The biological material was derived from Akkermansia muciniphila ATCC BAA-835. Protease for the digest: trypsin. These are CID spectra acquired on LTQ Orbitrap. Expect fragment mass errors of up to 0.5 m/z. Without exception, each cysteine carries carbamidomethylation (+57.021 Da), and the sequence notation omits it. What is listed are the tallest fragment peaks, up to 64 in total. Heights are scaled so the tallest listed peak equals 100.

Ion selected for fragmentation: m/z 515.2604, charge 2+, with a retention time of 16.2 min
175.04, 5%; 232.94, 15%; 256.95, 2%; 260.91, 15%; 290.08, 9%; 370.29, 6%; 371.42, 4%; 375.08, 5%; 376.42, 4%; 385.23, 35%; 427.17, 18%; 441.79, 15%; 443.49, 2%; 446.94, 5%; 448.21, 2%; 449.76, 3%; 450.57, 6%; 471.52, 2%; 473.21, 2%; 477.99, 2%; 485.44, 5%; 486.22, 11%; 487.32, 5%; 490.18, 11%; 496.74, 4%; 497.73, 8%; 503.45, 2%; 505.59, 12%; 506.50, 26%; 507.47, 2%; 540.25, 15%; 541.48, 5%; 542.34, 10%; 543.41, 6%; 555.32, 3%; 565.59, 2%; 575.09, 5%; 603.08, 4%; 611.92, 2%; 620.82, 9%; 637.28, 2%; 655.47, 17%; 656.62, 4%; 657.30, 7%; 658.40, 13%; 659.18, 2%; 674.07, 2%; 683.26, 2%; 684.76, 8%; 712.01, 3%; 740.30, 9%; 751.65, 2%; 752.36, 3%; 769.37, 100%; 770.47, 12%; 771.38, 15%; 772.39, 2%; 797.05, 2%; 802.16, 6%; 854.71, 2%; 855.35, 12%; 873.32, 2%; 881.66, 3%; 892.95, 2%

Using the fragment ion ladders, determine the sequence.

The precursor at m/z 515.2604 with charge 2+ has a neutral mass of 1028.506 Da.

Beginning at water plus a proton (19.018), read the y ions from the C-terminus:
y1 175.04: +156.02 = R
y2 290.08: +115.04 = D
y3 427.17: +137.09 = H
y4 540.25: +113.08 = L/I
y5 655.47: +115.22 = D
y6 769.37: +113.90 = N
From the final y ion to the full peptide (MH+): 260.14 = possibly E + M, or F + L/I, or L/I + M(+15.99), or P + Y

b series read N-terminus first; origin at a proton (1.007):
b ion 375.08: +374.07 = an unresolved gap
b ion 490.18: +115.10 = D
b ion 740.30: +250.12 = possibly H + L/I, or S + Y
b ion 855.35: +115.05 = D
Step from the last b ion to MH+ less water: 156.15 = R

These singly charged ions give only part of the sequence: [gap 260.14]NDLHDR. Leu and Ile weigh the same, so both are written L.

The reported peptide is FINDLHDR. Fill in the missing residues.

260.14 = FI (calculated 260.152)
Whole peptide: calculated 1028.504 Da, measured 1028.506.

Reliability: 99%
What each peak is: 175.04 y(1) | 290.08 y(2) | 375.08 b(3) | 385.23 y(6)(2+) | 427.17 y(3) | 441.79 y(7)(2+) | 473.21 b(4)-17 | 490.18 b(4) | 506.50 precursor-18(2+) | 540.25 y(4) | 637.28 y(5)-18 | 655.47 y(5) | 656.62 y(5) isotope | 740.30 b(6) | 752.36 y(6)-17 | 769.37 y(6) | 770.47 y(6) isotope | 855.35 b(7)